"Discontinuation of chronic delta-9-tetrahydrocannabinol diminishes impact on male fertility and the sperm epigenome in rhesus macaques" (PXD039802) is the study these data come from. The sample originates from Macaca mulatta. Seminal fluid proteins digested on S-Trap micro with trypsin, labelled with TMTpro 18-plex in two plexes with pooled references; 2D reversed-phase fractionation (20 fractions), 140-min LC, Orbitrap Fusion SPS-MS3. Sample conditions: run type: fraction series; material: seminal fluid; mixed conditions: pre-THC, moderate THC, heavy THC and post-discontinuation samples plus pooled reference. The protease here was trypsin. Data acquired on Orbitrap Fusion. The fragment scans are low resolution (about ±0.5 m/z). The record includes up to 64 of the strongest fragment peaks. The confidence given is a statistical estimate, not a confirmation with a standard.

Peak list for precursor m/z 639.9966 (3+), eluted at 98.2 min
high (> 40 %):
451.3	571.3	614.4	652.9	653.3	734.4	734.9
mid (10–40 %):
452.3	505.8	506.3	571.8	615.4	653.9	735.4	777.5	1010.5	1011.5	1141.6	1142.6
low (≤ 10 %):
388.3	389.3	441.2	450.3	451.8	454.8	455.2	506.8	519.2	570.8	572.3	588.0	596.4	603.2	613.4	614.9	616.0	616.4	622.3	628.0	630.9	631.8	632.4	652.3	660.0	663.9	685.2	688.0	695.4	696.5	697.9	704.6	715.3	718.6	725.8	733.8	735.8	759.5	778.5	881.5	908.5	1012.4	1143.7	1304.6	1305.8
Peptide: [TMTpro]-GAFDWEMYYK[TMTpro]
Reliability: almost certain
Elemental formula: C79[13C]14H130N14[15N]4O23S
Monoisotopic mass: 1916.9628 Da
Intensity explained: 61%
Bond coverage: 6 of 9
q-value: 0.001
Precursor neutral mass: 1916.968 Da
Labelled peaks: y3^2+ 389.3, y1 451.3, y4^2+ 454.8, b6^2+ 505.8, y5^2+ 519.2, b7^2+ 571.3, y2-H2O 596.4, y2 614.4, b8^2+ 652.9, b4 695.4, b4 isotope 696.5, b9^2+ 734.4, y3-H2O 759.5, y3 777.5, y3 isotope 778.5, b5 881.5, y4 908.5, b6 1010.5, b6 isotope 1011.5, b7 1141.6, b7 isotope 1142.6, b8 1304.6, b8 isotope 1305.8